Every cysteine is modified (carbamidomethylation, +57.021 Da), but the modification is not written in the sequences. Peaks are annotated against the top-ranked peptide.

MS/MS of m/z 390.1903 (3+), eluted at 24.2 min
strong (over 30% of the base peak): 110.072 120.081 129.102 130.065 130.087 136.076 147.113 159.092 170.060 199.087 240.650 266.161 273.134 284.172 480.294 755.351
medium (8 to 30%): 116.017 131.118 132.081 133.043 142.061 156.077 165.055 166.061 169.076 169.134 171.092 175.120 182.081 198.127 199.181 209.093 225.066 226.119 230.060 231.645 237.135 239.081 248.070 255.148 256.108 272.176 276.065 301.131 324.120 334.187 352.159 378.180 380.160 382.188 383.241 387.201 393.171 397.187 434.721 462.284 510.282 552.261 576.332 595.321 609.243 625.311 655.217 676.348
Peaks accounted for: [(110.07, "imm(H)"), (129.10, "y1-H2O"), (130.09, "y1-NH3"), (133.04, "imm(C(cam))"), (147.11, "y1"), (159.09, "imm(W)"), (240.65, "y4^2+"), (266.16, "y2-H2O"), (273.13, "a2"), (284.17, "y2"), (301.13, "b2"), (334.19, "PVH internal"), (378.18, "y6^2+"), (383.24, "y3"), (397.19, "b3-NH3"), (434.72, "y7^2+"), (462.28, "y4-H2O"), (480.29, "y4"), (595.32, "y5"), (755.35, "y6")]
Peptide call: NWICDPVHK, probability 99%
Chemical formula: C52H77N15O14S | Share of listed intensity explained: 48% | Backbone bonds with an ion: 7 of 8 | Protein match: Large ribosomal subunit protein eL15A (RPL15A, P05748) | Neutral mass: 1167.549 Da | Peptide ends: one end was not made by the enzyme | Order not shown by the fragments: N1-W2

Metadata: Organism of origin: Saccharomyces cerevisiae. Recorded for this sample: material: affinity-purified protein complexes from cell lysate; medium: YPD rich medium; time: grown to OD600 1.0; extract: anti-FLAG or IgG bead affinity purification, on-bead trypsin digest. Proteolysis: trypsin. Instrument: Q Exactive HF, HCD.